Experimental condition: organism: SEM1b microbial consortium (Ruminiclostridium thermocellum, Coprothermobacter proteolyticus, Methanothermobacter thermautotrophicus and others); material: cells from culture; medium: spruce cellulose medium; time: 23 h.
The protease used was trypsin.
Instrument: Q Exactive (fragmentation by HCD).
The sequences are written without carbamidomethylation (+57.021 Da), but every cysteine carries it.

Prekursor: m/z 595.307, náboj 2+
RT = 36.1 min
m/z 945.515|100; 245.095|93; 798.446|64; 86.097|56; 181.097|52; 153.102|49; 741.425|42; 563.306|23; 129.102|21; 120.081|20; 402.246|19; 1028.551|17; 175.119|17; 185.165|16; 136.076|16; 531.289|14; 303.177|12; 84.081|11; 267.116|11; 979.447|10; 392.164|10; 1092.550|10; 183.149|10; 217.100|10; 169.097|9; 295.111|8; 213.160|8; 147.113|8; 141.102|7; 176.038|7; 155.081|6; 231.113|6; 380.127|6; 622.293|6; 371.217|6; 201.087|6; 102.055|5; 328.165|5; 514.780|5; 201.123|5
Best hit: PM(+15.99)FGPIEVGAR (0.99)
Calculated monoisotopic mass: 1188.5961 Da
Matched intensity: 75%
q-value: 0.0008
From protein: Membrane protease subunit, stomatin/prohibitin family, contains C-terminal Zn-ribbon domain (Cthe_1756, A3DG98)
Protein's organism: Acetivibrio thermocellus
Termini: one end was not made by the enzyme
Peak annotations:
Imm-L/I	86.097
Imm-E	102.055
Imm-F	120.081
int(GP)	155.081
y1	175.119
b2-CH4SO	181.097
a2	217.100
b2	245.095
int(M(+15.99)F-CO)	267.116
int(M(+15.99)F)	295.111
y3	303.177
b3-CH4SO	328.165
y7++	371.217
b3	392.164
y4	402.246
y5	531.289
precursor-CH4SO++	563.306
y7	741.425
y8	798.446
y9	945.515
y10-CH4SO	1028.551
y10	1092.550